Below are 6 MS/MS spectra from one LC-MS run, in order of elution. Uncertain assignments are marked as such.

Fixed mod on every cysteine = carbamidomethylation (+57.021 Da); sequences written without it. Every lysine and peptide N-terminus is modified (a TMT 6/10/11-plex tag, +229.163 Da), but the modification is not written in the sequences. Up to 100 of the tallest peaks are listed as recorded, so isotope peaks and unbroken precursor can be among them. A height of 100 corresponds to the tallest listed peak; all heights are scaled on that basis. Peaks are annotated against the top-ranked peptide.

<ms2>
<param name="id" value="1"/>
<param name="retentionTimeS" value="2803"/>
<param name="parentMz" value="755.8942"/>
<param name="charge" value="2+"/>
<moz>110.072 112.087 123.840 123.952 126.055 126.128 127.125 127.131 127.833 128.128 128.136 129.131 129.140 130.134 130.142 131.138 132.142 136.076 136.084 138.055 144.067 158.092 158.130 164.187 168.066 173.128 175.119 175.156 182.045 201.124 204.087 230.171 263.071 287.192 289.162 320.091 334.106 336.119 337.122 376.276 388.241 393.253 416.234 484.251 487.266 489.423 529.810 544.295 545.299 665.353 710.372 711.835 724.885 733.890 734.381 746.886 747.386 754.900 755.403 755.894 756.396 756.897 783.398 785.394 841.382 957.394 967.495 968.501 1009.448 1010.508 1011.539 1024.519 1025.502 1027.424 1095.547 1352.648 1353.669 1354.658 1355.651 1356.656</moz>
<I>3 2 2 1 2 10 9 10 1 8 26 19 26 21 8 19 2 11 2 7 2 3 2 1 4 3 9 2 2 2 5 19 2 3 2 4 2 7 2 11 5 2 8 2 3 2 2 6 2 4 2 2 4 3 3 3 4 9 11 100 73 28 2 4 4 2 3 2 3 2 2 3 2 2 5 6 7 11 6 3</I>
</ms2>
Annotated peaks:
- immonium R-NH3, 112.09
- reporter, 126.13
- reporter, 127.13
- reporter, 127.13
- reporter, 128.13
- reporter, 128.14
- reporter, 129.13
- reporter, 129.14
- reporter, 130.13
- reporter, 130.14
- reporter, 131.14
- reporter iso1, 132.14
- y1-NH3, 158.09
- y1, 175.12
- whole tag, 230.17
- b1, 287.19
- a2, 388.24
- b2, 416.23
- y11 2+, 484.25
- b3, 487.27
- b4, 544.30
- b4 iso1, 545.30
- b6-H2O, 710.37
- prec-H2O 2+, 746.89
- prec-NH3 2+, 747.39
- prec 2+, 755.89
- prec 2+ iso1, 756.40
- prec 2+ iso2, 756.90
- y9, 783.40
- b7, 785.39
- y11, 967.50
- y11 iso1, 968.50
- b10, 1010.51
- y12, 1024.52
- y13, 1095.55
Putative peptide: GEAGPSGPAGPTGAR
Assignment confidence: almost certain, 99%
Modifications: only the fixed ones

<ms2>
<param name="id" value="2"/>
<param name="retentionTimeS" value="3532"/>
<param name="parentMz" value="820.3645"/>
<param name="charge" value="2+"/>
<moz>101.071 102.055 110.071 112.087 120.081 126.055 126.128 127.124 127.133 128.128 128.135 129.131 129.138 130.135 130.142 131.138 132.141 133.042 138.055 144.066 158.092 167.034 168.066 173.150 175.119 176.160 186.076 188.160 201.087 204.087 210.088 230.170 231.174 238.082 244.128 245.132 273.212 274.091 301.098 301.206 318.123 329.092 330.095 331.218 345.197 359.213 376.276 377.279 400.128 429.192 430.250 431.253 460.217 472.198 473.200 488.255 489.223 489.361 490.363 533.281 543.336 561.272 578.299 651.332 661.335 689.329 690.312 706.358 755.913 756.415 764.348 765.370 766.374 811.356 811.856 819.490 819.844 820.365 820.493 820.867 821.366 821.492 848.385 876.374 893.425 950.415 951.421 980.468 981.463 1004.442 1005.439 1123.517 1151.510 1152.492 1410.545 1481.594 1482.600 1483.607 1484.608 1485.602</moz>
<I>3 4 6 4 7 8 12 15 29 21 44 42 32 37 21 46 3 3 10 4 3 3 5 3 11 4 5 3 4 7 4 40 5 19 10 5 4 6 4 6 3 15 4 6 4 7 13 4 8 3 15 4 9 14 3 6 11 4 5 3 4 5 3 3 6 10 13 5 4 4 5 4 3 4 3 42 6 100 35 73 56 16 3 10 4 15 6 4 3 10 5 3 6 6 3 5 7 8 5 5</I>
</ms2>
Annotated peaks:
- immonium Q, 101.07
- immonium E, 102.06
- immonium R-NH3, 112.09
- immonium F, 120.08
- reporter, 126.13
- reporter, 127.12
- reporter, 127.13
- reporter, 128.13
- reporter, 128.14
- reporter, 129.13
- reporter, 129.14
- reporter, 130.14
- reporter, 130.14
- reporter, 131.14
- reporter iso1, 132.14
- immonium C(cam), 133.04
- y1-NH3, 158.09
- y1, 175.12
- whole tag, 230.17
- whole tag iso1, 231.17
- y2-NH3, 318.12
- a1, 331.22
- b1, 359.21
- y4-NH3, 472.20
- y4-NH3 iso1, 473.20
- b2, 488.26
- y4, 489.22
- b4, 690.31
- y6, 764.35
- prec-H2O 2+, 811.36
- prec-H2O 2+ iso1, 811.86
- prec 2+, 820.37
- prec 2+ iso1, 820.87
- prec 2+ iso2, 821.37
- a6, 848.39
- b6, 876.37
- y8, 950.42
- y8 iso1, 951.42
- b7, 1004.44
- b7 iso1, 1005.44
- b8, 1151.51
- y10, 1152.49
Putative peptide: EESDGEQFPGCR
Assignment confidence: almost certain, 99%
Modifications: only the fixed ones

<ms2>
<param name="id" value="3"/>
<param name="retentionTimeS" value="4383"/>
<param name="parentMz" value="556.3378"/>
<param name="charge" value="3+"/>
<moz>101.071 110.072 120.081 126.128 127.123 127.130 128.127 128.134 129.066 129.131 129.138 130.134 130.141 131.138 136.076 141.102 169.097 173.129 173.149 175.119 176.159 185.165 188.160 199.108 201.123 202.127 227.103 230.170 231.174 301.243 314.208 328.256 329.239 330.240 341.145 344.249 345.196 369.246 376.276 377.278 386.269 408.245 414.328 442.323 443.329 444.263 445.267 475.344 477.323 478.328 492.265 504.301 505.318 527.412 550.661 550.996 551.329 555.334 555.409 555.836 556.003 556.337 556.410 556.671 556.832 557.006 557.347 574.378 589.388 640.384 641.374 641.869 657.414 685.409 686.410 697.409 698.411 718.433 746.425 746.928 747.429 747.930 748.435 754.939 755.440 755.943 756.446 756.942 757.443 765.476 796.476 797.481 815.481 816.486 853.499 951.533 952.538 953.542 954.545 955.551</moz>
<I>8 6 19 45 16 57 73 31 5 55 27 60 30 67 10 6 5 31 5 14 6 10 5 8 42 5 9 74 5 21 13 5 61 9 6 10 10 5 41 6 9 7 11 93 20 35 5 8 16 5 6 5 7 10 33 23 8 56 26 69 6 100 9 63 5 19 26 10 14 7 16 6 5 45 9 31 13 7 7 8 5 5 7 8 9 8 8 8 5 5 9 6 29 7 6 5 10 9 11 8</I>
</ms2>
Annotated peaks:
- immonium F, 120.08
- reporter, 126.13
- reporter, 127.12
- reporter, 127.13
- reporter, 128.13
- reporter, 128.13
- reporter, 129.13
- reporter, 129.14
- reporter, 130.13
- reporter, 130.14
- reporter, 131.14
- y1, 175.12
- whole tag, 230.17
- whole tag iso1, 231.17
- b1, 386.27
- prec-NH3 3+, 550.66
- prec-NH3 3+ iso1, 551.00
- prec-NH3 3+ iso2, 551.33
- prec 3+, 556.34
- prec 3+ iso1, 556.67
- prec 3+ iso2, 557.01
- y8 2+, 641.37
- y8 2+ iso1, 641.87
Putative peptide: RPFFNPKFR
Assignment confidence: more likely than not, 75%
Looks chimeric with: VDIQPAPENVK [z=3] - y1 376.28, b2 444.26, y2 475.34, b3 557.35, y3 589.39, b4 685.41, y4 718.43, y5 815.48, b6 853.50

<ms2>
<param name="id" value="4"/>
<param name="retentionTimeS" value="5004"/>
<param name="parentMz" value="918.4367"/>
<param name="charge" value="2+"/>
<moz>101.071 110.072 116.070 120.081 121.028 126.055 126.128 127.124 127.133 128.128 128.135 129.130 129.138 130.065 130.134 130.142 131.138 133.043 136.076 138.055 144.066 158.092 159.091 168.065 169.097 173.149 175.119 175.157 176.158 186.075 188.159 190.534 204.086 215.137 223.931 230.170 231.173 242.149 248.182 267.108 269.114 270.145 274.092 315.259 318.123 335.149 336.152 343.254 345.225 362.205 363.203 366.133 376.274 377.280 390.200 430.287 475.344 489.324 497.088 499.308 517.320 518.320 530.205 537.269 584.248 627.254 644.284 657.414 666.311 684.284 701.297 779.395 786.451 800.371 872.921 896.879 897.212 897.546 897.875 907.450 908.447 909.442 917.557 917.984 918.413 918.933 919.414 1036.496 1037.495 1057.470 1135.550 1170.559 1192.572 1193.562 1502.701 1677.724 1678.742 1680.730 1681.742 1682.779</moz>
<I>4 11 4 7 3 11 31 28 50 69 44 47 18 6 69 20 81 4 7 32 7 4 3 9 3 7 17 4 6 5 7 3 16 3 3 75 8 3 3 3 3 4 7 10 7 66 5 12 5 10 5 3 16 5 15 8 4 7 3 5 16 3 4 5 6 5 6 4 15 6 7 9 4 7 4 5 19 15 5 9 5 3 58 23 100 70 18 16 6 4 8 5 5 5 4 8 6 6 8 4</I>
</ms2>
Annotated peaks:
- immonium Q, 101.07
- immonium F, 120.08
- reporter, 126.13
- reporter, 127.12
- reporter, 127.13
- reporter, 128.13
- reporter, 128.14
- reporter, 129.13
- reporter, 129.14
- reporter, 130.13
- reporter, 130.14
- reporter, 131.14
- immonium C(cam), 133.04
- y1-NH3, 158.09
- y1, 175.12
- whole tag, 230.17
- whole tag iso1, 231.17
- y2-NH3, 318.12
- y2, 335.15
- y2 iso1, 336.15
- a1, 362.21
- b1, 390.20
- y4-NH3, 530.21
- b2, 537.27
- y5-NH3, 627.25
- y5, 644.28
- b3, 666.31
- y6, 701.30
- b4, 779.40
- y7, 800.37
- b5, 907.45
- b5 iso1, 908.45
- b5 iso2, 909.44
- b6, 1036.50
- b6 iso1, 1037.50
- y9, 1057.47
- y10, 1170.56
Putative peptide: CFELQEVGPPDCR
Assignment confidence: almost certain, 99%
Modifications: only the fixed ones
Taxon: Canis lupus

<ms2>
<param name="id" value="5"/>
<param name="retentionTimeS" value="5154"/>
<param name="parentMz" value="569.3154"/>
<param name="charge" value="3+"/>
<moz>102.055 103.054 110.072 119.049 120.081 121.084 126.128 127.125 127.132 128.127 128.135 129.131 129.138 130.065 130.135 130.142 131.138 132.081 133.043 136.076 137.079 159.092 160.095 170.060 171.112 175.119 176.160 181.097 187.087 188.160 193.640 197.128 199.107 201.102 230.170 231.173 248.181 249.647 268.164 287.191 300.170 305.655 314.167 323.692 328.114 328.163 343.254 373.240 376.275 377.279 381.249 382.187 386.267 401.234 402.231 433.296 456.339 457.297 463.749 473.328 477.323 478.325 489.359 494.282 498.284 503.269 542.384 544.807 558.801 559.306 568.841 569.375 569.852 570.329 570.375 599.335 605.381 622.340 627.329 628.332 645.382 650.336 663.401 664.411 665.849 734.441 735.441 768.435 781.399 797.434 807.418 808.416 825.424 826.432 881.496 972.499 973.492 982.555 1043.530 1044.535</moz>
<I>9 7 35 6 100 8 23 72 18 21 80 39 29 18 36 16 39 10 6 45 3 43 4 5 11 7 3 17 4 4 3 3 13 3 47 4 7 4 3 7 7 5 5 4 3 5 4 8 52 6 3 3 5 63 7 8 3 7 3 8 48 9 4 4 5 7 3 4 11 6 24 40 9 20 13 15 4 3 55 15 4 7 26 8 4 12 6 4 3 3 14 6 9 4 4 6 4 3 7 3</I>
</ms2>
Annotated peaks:
- immonium E, 102.06
- immonium F, 120.08
- immonium F iso1, 121.08
- reporter, 126.13
- reporter, 127.13
- reporter, 127.13
- reporter, 128.13
- reporter, 128.14
- reporter, 129.13
- reporter, 129.14
- reporter, 130.14
- reporter, 130.14
- reporter, 131.14
- immonium W, 159.09
- immonium W iso1, 160.10
- int. PT-CO, 171.11
- int. PT-H2O, 181.10
- int. PT, 199.11
- whole tag, 230.17
- whole tag iso1, 231.17
- b1, 287.19
- y3-NH3 2+, 323.69
- a2, 373.24
- y1, 376.28
- y1 iso1, 377.28
- b2, 401.23
- y2, 477.32
- y2 iso1, 478.33
- b3, 498.28
- a4, 599.34
- b4, 627.33
- b4 iso1, 628.33
- y3, 663.40
- y3 iso1, 664.41
- y4, 734.44
- y4 iso1, 735.44
- a6, 797.43
- b6-H2O, 807.42
- b6-H2O iso1, 808.42
- b6, 825.42
- b6 iso1, 826.43
- b7, 972.50
- y6, 982.56
- b8, 1043.53
- b8 iso1, 1044.54
Putative peptide: GNPEPTFAWTK
Assignment confidence: almost certain, 99%
Modifications: only the fixed ones

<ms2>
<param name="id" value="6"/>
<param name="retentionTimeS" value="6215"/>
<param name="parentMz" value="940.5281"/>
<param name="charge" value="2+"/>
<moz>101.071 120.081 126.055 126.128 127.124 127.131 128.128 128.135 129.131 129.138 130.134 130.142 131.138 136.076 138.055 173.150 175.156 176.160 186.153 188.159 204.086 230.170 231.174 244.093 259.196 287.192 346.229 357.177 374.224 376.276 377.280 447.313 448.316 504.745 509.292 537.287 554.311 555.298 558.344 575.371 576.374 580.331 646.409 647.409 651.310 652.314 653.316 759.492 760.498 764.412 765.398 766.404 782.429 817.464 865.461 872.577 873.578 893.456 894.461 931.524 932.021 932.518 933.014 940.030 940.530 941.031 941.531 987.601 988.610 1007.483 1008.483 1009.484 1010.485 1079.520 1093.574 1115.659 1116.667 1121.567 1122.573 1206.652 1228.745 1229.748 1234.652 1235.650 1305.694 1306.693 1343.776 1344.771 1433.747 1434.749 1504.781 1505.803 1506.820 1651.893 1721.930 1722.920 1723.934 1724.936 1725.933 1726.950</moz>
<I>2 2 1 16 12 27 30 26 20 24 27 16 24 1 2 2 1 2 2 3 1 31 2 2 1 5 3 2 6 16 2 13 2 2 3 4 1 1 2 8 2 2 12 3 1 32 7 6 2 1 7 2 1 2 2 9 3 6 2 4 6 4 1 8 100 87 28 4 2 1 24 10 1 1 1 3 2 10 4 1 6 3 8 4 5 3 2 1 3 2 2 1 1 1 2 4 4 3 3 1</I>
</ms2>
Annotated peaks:
- immonium Q, 101.07
- reporter, 126.13
- reporter, 127.12
- reporter, 127.13
- reporter, 128.13
- reporter, 128.14
- reporter, 129.13
- reporter, 129.14
- reporter, 130.13
- reporter, 130.14
- reporter, 131.14
- immonium Y, 136.08
- whole tag, 230.17
- whole tag iso1, 231.17
- int. QD, 244.09
- a1, 259.20
- b1, 287.19
- a2, 346.23
- int. DLQ, 357.18
- b2, 374.22
- y1, 376.28
- y1 iso1, 377.28
- y2, 447.31
- y2 iso1, 448.32
- a3, 509.29
- b3, 537.29
- y3, 575.37
- y3 iso1, 576.37
- y4, 646.41
- y4 iso1, 647.41
- b4, 652.31
- b4 iso1, 653.32
- y5, 759.49
- y5 iso1, 760.50
- b5, 765.40
- b5 iso1, 766.40
- a6, 865.46
- y6, 872.58
- y6 iso1, 873.58
- b6, 893.46
- b6 iso1, 894.46
- prec-H2O 2+, 931.52
- prec-NH3 2+, 932.02
- prec-NH3 2+ iso1, 932.52
- prec-NH3 2+ iso2, 933.01
- prec 2+, 940.53
- prec 2+ iso1, 941.03
- prec 2+ iso2, 941.53
- y7, 987.60
- y7 iso1, 988.61
- b7, 1008.48
- b7 iso1, 1009.48
- b7 iso2, 1010.49
- a8, 1093.57
- y8, 1115.66
- y8 iso1, 1116.67
- b8, 1121.57
- b8 iso1, 1122.57
- a9, 1206.65
- y9, 1228.75
- y9 iso1, 1229.75
- b9, 1234.65
- b9 iso1, 1235.65
- b10, 1305.69
- b10 iso1, 1306.69
- y10, 1343.78
- y10 iso1, 1344.77
- b11, 1433.75
- b11 iso1, 1434.75
- b12, 1504.78
Putative peptide: GSYDLQDLLAQAK
Assignment confidence: almost certain, 99%
Modifications: only the fixed ones
Taxon: Canis lupus

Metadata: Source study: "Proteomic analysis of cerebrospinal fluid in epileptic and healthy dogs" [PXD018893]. The sample under study is from Canis lupus familiaris. CSF proteins (35 µg) reduced, alkylated, acetone-precipitated, trypsin-digested, TMT sixplex labelled with pooled internal standard; nanoLC on 50 cm PepMap C18, 120 min gradient, Q Exactive Plus positive mode DDA Top8 with HCD. The sample: material: cerebrospinal fluid. Digest: trypsin. The instrument was Q Exactive Plus.